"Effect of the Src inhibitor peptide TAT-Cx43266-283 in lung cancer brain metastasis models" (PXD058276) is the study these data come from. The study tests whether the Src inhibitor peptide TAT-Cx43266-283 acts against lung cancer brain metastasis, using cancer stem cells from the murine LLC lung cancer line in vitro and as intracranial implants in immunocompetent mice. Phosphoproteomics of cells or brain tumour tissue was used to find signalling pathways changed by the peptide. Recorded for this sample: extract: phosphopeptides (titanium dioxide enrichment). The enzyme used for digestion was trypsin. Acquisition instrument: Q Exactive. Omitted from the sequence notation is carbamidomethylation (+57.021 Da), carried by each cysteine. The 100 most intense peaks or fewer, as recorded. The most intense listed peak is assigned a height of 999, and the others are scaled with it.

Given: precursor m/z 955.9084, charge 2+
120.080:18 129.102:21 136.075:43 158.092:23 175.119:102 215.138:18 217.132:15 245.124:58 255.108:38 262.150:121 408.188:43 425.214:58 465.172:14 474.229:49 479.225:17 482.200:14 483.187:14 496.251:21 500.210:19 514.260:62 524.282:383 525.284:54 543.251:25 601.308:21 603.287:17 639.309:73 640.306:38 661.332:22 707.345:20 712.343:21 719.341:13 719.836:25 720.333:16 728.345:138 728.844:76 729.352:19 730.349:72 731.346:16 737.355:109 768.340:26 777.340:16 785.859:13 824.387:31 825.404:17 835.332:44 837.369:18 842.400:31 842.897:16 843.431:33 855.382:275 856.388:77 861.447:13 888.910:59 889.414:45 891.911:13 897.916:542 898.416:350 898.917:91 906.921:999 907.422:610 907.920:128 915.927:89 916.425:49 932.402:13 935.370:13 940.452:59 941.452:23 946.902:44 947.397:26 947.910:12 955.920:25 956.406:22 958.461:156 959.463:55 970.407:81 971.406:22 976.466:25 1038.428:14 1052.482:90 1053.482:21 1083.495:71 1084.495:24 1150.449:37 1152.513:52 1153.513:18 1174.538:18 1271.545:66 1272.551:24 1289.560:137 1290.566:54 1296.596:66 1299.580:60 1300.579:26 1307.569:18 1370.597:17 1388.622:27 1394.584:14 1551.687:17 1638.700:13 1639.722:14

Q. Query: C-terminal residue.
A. R (arginine).

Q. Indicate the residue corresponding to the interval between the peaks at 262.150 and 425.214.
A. The peaks are 163.064 apart, matching tyrosine (Y) with residue mass 163.063.

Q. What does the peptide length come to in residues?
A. Number of residues: 15.

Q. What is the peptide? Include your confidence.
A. ELDRFS(ph)LDSEDVYSR (prob. 99%)

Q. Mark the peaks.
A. 120.080 = immonium F, 136.075 = immonium Y, 158.092 = y(1)-NH3, 175.119 = y(1), 215.138 = a(2), 245.124 = y(2)-NH3, 262.150 = y(2), 408.188 = y(3)-NH3, 425.214 = y(3), 496.251 = b(4)-H2O, 514.260 = b(4), 524.282 = y(4), 525.284 = y(4) M+1, 639.309 = y(5), 661.332 = b(5), 728.345 = y(12)-H3PO4²⁺, 728.844 = y(12)-H3PO4²⁺ M+1, 729.352 = y(12)-H3PO4²⁺ M+2, 730.349 = b(6)-H3PO4, 731.346 = b(6)-H3PO4 M+1, 777.340 = y(12)²⁺, 785.859 = y(13)-H3PO4²⁺, 837.369 = y(7)-H2O, 842.400 = y(14)-H3PO4²⁺, 842.897 = y(14)-H3PO4²⁺ M+1, 843.431 = b(7)-H3PO4, 855.382 = y(7), 856.388 = y(7) M+1, 906.921 = parent-H3PO4²⁺, 907.422 = parent-H3PO4²⁺ M+1, 907.920 = parent-H3PO4²⁺ M+2, 946.902 = parent-H2O²⁺, 947.397 = parent-H2O²⁺ M+1, 958.461 = b(8)-H3PO4, 959.463 = b(8)-H3PO4 M+1, 970.407 = y(8), 971.406 = y(8) M+1, 1038.428 = b(8)-H2O, 1083.495 = y(9), 1084.495 = y(9) M+1, 1152.513 = y(10)-H3PO4, 1153.513 = y(10)-H3PO4 M+1, 1174.538 = b(10)-H3PO4, 1289.560 = b(11)-H3PO4, 1290.566 = b(11)-H3PO4 M+1, 1299.580 = y(11)-H3PO4, 1300.579 = y(11)-H3PO4 M+1, 1388.622 = b(12)-H3PO4, 1551.687 = b(13)-H3PO4

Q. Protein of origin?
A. SH3 and multiple ankyrin repeat domains protein 2 (Shank2, Q80Z38), residues 581 to 595.